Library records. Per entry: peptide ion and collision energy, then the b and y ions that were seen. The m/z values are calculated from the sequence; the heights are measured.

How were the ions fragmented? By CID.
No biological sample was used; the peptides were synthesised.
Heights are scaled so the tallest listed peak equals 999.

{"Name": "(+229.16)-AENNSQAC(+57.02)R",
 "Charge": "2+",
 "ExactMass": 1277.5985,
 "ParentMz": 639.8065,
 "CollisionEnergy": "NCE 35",
 "data": [[301.207, 300, "b1"], [311.142, 10, "y5^2+"], [335.150, 20, "y2"], [406.187, 200, "y3"], [430.250, 529, "b2"], [534.245, 130, "y4"], [544.293, 340, "b3"], [621.277, 999, "y5"], [658.336, 330, "b4"], [735.320, 220, "y6"], [745.368, 250, "b5"], [849.363, 719, "y7"], [873.426, 659, "b6"], [944.464, 579, "b7"], [978.406, 509, "y8"], [1104.494, 360, "b8"]]}

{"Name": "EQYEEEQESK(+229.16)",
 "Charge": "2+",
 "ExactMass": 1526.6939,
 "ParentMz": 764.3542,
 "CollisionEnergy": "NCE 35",
 "data": [[258.108, 36, "b2"], [376.276, 452, "y1"], [421.172, 59, "b3"], [425.229, 12, "y5^2+"], [463.308, 999, "y2"], [489.751, 24, "y6^2+"], [550.214, 59, "b4"], [554.272, 107, "y7^2+"], [592.350, 547, "y3"], [635.804, 416, "y8^2+"], [679.257, 131, "b5"], [699.833, 274, "y9^2+"], [720.409, 916, "y4"], [808.300, 119, "b6"], [849.452, 440, "y5"], [936.358, 95, "b7"], [978.494, 285, "y6"], [1065.401, 155, "b8"], [1107.537, 178, "y7"], [1152.433, 95, "b9"], [1270.600, 131, "y8"]]}

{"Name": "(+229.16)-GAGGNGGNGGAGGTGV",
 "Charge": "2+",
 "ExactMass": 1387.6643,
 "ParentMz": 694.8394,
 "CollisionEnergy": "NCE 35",
 "data": [[276.155, 91, "y3"], [333.177, 61, "y4"], [358.229, 121, "b2"], [390.198, 545, "y5"], [415.250, 91, "b3"], [461.235, 151, "y6"], [472.272, 61, "b4"], [518.257, 242, "y7"], [575.278, 605, "y8"], [586.315, 515, "b5"], [643.336, 212, "b6"], [700.358, 30, "b7"], [746.343, 121, "y10"], [803.364, 242, "y11"], [814.401, 424, "b8"], [871.422, 272, "b9"], [917.407, 30, "y12"], [928.443, 212, "b10"], [974.429, 61, "y13"], [999.481, 999, "b11"], [1056.502, 303, "b12"], [1102.487, 30, "y15"], [1113.523, 333, "b13"]]}

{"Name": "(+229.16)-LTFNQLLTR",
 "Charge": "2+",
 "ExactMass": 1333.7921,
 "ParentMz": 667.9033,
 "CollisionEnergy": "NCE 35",
 "data": [[276.167, 50, "y2"], [315.700, 190, "y5^2+"], [343.254, 330, "b1"], [372.722, 50, "y6^2+"], [389.251, 50, "y3"], [444.302, 280, "b2"], [502.335, 70, "y4"], [591.370, 210, "b3"], [630.393, 90, "y5"], [705.413, 150, "b4"], [744.436, 180, "y6"], [833.472, 609, "b5"], [891.505, 330, "y7"], [946.556, 529, "b6"], [992.552, 999, "y8"], [1059.640, 350, "b7"], [1160.688, 210, "b8"]]}

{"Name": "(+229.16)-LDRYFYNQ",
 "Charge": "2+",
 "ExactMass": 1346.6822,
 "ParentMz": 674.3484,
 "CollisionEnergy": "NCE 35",
 "data": [[261.119, 50, "y2"], [343.254, 410, "b1"], [389.226, 20, "b4^2+"], [424.183, 30, "y3"], [445.711, 10, "y6^2+"], [458.281, 200, "b2"], [462.761, 90, "b5^2+"], [503.225, 40, "y7^2+"], [544.292, 350, "b6^2+"], [571.251, 80, "y4"], [601.314, 999, "b7^2+"], [614.382, 100, "b3"], [734.314, 20, "y5"], [777.446, 20, "b4"], [890.416, 200, "y6"], [924.514, 70, "b5"], [1005.442, 70, "y7"], [1087.577, 60, "b6"], [1201.620, 40, "b7"]]}